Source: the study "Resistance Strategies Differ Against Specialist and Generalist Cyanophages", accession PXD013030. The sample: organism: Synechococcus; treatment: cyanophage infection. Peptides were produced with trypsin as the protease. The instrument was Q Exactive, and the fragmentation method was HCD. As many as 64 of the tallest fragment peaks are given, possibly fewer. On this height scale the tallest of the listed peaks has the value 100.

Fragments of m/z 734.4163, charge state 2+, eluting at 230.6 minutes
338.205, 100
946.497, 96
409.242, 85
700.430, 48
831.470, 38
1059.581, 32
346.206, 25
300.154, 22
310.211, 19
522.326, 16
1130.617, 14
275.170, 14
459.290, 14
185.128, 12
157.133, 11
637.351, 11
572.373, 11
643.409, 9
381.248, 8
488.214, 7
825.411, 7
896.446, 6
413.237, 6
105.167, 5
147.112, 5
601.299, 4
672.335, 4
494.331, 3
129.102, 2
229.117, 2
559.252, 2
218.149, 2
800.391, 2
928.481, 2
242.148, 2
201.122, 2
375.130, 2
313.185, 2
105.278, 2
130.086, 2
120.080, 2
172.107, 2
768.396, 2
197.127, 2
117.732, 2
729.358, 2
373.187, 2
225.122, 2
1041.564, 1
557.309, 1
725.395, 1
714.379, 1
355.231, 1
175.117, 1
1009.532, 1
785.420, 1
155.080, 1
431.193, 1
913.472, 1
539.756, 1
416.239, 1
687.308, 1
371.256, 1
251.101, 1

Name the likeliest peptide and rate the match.
[Gln->pyro-Glu]-QLIALDMGALIAGAK (99%)

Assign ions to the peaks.
m/z 147.112: y1
m/z 218.149: y2
m/z 275.170: y3
m/z 346.206: y4
m/z 459.290: y5
m/z 572.373: y6
m/z 643.409: y7
m/z 700.430: y8
m/z 831.470: y9
m/z 416.239: y9^2
m/z 946.497: y10
m/z 1059.581: y11
m/z 1130.617: y12
m/z 225.122: b2
m/z 338.205: b3
m/z 409.242: b4
m/z 522.326: b5
m/z 637.351: b6
m/z 768.396: b7
m/z 825.411: b8
m/z 896.446: b9
m/z 1009.532: b10
m/z 129.102: y1-H2O
m/z 130.086: y1-NH3
m/z 201.122: y2-NH3
m/z 928.481: y10-H2O
m/z 1041.564: y11-H2O
m/z 197.127: a2
m/z 310.211: a3
m/z 381.248: a4
m/z 494.331: a5
m/z 157.133: internal IA-CO
m/z 185.128: internal IA
m/z 229.117: internal LD
m/z 242.148: internal GAL
m/z 300.154: internal ALD
m/z 313.185: internal IAGA
m/z 355.231: internal GALI
m/z 373.187: internal MGAL
m/z 375.130: internal DMGA
m/z 413.237: internal IALD
m/z 431.193: internal ALDM

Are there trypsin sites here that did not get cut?
No.

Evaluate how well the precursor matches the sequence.
Theoretical m/z = 734.4156, thus error = +0.9 ppm.

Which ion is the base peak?
The identity of the m/z 338.205 peak is b3: the first 3 residues (QLI), charge 1+.

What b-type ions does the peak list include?
b2, b3, b4, b5, b6, b7, b8, b9 and b10.